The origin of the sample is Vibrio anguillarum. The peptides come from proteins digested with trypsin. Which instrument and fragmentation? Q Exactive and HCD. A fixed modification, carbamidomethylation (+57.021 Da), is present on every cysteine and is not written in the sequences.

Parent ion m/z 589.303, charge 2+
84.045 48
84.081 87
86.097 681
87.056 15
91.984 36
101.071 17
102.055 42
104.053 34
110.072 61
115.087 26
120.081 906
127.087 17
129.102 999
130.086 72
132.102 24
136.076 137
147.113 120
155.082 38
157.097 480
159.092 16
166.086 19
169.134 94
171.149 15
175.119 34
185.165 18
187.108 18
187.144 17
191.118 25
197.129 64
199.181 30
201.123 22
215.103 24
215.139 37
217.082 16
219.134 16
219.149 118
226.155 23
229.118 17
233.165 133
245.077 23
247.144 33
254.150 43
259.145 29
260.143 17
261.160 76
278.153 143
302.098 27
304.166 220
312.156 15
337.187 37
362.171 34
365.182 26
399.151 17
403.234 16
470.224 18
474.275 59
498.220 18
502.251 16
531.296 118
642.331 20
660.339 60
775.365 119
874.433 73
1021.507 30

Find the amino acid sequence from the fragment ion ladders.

The neutral mass is 1176.591 Da for the 2+ precursor at m/z 589.303.

The y ions, taken from the C-terminus, build up from water plus a proton (19.018):
y1 147.113: +128.095 = K
y2 278.153: +131.040 = M
y4 474.275: +196.122 = tentatively P + V, order unknown
y5 531.296: +57.021 = G
y6 660.339: +129.043 = E
y7 775.365: +115.026 = D
y8 874.433: +99.068 = V
y9 1021.507: +147.074 = F
Spacing between the final y ion and MH+: 156.09 = tentatively R, or G + V, order unknown

b series, N-terminal end first, starting from the mass of a proton (1.007):
b? 157.097: +156.090 = tentatively R, or G + V, order unknown
b? 304.166: +147.069 = F
b? 403.234: +99.068 = V

Combined: [156.090 Da]FVDEG[196.122 Da]MK. These steps give only the mass of each gap.

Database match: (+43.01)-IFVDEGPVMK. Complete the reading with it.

156.090 = (+43.01)-I (calculated 156.090)
196.122 = PV (calculated 196.121)
The whole peptide comes to 1176.585 Da, against 1176.591 measured.

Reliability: highly likely, 90%
Identified fragments:
ion	m/z
immonium E-H2O	84.045
immonium K-NH3	84.081
immonium L/I	86.097
immonium E	102.055
immonium M	104.053
immonium F	120.081
GP-CO internal	127.087
a_1	129.102
y_1-NH3	130.086
y_1	147.113
GP internal	155.082
b_1	157.097
PV-CO internal	169.134
VD-CO internal	187.108
PV internal	197.129
VD internal	215.103
DE-CO internal	217.082
FV-CO internal	219.149
DE internal	245.077
FV internal	247.144
GPV internal	254.150
y_2-H2O	260.143
y_2	278.153
DEG internal	302.098
b_2	304.166
FVD internal	362.171
DEGP internal	399.151
b_3	403.234
y_4	474.275
y_9-H2O^2+	502.251
y_5	531.296
y_6-H2O	642.331
y_6	660.339
y_7	775.365
y_8	874.433
y_9	1021.507